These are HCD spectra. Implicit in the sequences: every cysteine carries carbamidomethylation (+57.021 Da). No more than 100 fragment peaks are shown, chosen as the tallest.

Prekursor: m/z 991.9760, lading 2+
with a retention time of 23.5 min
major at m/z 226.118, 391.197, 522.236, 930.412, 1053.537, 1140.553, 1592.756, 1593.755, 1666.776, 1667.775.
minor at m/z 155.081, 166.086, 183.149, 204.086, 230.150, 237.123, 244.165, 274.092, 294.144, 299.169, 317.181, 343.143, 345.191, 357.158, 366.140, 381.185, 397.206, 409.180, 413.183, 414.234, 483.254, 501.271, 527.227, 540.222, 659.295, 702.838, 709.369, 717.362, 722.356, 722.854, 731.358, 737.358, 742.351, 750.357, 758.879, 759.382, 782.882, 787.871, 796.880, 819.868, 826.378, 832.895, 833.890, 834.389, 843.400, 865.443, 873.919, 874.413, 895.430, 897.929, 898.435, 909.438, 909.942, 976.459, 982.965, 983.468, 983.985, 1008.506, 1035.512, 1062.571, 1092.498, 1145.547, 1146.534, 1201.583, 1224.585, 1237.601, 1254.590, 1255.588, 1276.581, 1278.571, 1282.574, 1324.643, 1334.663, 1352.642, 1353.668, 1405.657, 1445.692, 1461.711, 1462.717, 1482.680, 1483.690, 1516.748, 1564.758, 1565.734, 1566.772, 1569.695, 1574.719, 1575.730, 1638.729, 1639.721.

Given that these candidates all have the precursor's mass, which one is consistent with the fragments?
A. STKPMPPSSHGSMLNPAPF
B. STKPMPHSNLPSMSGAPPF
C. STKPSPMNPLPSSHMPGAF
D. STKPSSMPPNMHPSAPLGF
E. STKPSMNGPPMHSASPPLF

Option C, STKPSPMNPLPSSHMPGAF. Ion types: b and y; matched: 8 for A, 8 for B, 25 for C, 10 for D and 11 for E.

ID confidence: confident, 99%
Annotated peaks: y4 = 391.197; b15 isotope = 1593.755; b15 = 1592.756; PGA internal = 226.118; y9 = 930.412; y16 isotope = 1667.775; y16 = 1666.776; y11 = 1140.553; y5 = 522.236; b10 = 1053.537; b15++ = 796.880; PSSHM internal = 540.222; PG internal = 155.081; b14++ = 731.358; y14 isotope = 1483.690; b8 = 843.400; b14 = 1461.711; b14 isotope = 1462.717; y14 = 1482.680; b18++ isotope = 909.942; y16++ isotope = 834.389; precursor-NH3++ = 983.468; y16++ = 833.890; y2 = 237.123; PSPMN internal = 527.227; b15-NH3 = 1575.730; b14-NH3++ = 722.854; y17++ isotope = 898.435; b5 = 501.271; PMN internal = 343.143; b18++ = 909.438; y3 = 294.144; b14-H2O++ = 722.356; y1 = 166.086; y12 isotope = 1255.588; precursor-H2O++ = 982.965; b3-H2O = 299.169; a15 = 1564.758; b5-H2O = 483.254; b15-H2O++ = 787.871; b3 = 317.181; MPGA internal = 357.158; b13 = 1324.643; y6 = 659.295; y17++ = 897.929; y12 = 1254.590; PSSH internal = 409.180; b8-NH3 = 826.378; PSPM internal = 413.183; b4-NH3 = 397.206; b4 = 414.234; TK internal = 230.150; b17++ = 873.919